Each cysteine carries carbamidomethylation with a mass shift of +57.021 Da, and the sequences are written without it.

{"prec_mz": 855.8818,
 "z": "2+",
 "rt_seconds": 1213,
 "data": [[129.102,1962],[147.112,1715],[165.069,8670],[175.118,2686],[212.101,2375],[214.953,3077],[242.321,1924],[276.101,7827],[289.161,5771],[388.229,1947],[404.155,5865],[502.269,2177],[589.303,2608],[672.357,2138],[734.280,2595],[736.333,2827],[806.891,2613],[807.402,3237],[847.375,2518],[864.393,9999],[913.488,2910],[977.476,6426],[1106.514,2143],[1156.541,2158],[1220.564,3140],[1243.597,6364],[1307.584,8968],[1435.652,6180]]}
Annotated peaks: y1 175.118; b2-CH4SO 212.101; b2 276.101; y2 289.161; y3 388.229; b3 404.155; y4 502.269; y5 589.303; b6 734.280; y6 736.333; y7 864.393; y8 977.476; y9 1106.514; y10 1220.564; y11-CH4SO 1243.597; y11 1307.584; y12 1435.652
Best candidate: M(ox)QQSNELQM(ox)SNVNR (almost certain)
Error: +1.7 ppm; Share of listed intensity explained: 71%; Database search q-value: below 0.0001; Observed mass: 1709.749 Da; Order taken from the database: M1-Q2

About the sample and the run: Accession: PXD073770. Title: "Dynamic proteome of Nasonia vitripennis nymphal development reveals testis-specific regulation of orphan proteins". The sample derives from Nasonia vitripennis. The protein sample was treated with trypsin for digestion. Instrument for these spectra: Q Exactive HF.